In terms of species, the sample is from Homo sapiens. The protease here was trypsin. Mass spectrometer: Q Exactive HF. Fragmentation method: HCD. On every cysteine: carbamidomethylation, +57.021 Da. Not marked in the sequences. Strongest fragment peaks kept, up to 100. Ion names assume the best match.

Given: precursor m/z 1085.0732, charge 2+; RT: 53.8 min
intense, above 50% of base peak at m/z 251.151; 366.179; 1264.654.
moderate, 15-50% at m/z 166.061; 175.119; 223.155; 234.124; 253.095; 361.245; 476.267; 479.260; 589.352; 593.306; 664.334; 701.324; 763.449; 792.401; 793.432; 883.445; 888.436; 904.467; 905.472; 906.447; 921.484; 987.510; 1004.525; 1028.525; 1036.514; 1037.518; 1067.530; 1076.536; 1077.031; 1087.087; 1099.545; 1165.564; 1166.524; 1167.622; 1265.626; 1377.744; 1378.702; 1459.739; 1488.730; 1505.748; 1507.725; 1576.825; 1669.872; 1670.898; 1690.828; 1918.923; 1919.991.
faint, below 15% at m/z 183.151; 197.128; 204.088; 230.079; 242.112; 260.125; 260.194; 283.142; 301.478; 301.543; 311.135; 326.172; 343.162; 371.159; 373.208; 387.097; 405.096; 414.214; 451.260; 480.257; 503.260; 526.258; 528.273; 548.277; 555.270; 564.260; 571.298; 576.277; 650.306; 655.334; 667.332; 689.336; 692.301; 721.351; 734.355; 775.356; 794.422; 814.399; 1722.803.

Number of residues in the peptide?
It contains 19 residues.

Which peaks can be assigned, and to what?
366.18 (b3), 251.15 (b2), 1264.65 (y11), 792.40 (b7), 1165.56 (y10), 905.47 (b8), 1377.74 (y12), 793.43 (y7), 664.33 (b6), 479.26 (b4), 1077.03 (precursor-NH3^2 iso1), 593.31 (b5), 904.47 (y8-NH3), 1488.73 (y13-NH3), 1028.53 (y18^2), 1576.83 (y14), 1037.52 (y9 iso1), 1076.54 (precursor-NH3^2), 1036.51 (y9), 476.27 (y4), 361.25 (y3), 589.35 (y5), 253.10 (HD internal), 223.16 (a2), 987.51 (b9-NH3), 260.19 (y2), 576.28 (b5-NH3), 343.16 (DIN internal)

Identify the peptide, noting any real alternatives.
LHDINAQLVEDQGFLDTLK
Match probability: 0.99

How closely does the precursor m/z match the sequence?
+9.4 ppm, based on a calculated m/z of 1085.0630.

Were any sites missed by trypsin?
Missed cleavages: none.